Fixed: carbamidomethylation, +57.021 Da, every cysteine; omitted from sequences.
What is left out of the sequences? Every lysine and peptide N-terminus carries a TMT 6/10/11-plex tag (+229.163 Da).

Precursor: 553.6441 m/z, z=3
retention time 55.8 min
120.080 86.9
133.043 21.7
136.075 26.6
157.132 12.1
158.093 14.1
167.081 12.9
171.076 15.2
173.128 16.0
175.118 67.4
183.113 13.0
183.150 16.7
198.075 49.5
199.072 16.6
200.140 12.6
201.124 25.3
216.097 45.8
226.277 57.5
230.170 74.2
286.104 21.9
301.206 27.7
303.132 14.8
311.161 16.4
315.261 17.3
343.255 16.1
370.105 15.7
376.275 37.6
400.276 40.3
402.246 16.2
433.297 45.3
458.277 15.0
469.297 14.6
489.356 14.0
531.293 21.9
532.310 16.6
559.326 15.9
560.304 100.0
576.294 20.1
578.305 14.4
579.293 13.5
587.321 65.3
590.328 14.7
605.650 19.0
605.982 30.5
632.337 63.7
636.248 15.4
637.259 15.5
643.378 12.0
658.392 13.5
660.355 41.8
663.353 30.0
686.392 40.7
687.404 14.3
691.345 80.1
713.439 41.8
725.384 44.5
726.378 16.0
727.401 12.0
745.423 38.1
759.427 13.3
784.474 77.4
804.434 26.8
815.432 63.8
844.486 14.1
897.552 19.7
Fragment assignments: 175.118 -> y1+ +R | 402.246 -> y3+ +NL | 531.293 -> y4+ +E | 632.337 -> y5+ +T | 745.423 -> y6+ +L | 844.486 -> y7+ +V | 343.255 -> b1+ +L | 458.277 -> b2+ +D | 587.321 -> b3+ +E | 686.392 -> b4+ +V | 815.432 -> b5+ +E | 158.093 -> y1-NH3+ | 727.401 -> y6-H2O+ | 315.261 -> a1+ | 559.326 -> a3+ | 230.170 -> cleaved tag
Putative IDs:
#1 LDEVEVLTENLR (near certain)
Molecular formula: C69[13C]4H124N17[15N]O25
Calculated monoisotopic mass: 1657.9090 Da
Explained intensity: 29%
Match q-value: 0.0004
Measured neutral mass: 1657.910 Da

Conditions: The biological source of the sample is Homo sapiens. Sample details: strain: SaOS-2; material: osteosarcoma cells; tmt mix: MST4 overexpression and empty vector control, three replicates each. The digestion used trypsin. Spectra were acquired by HCD fragmentation; the instrument was Orbitrap Fusion.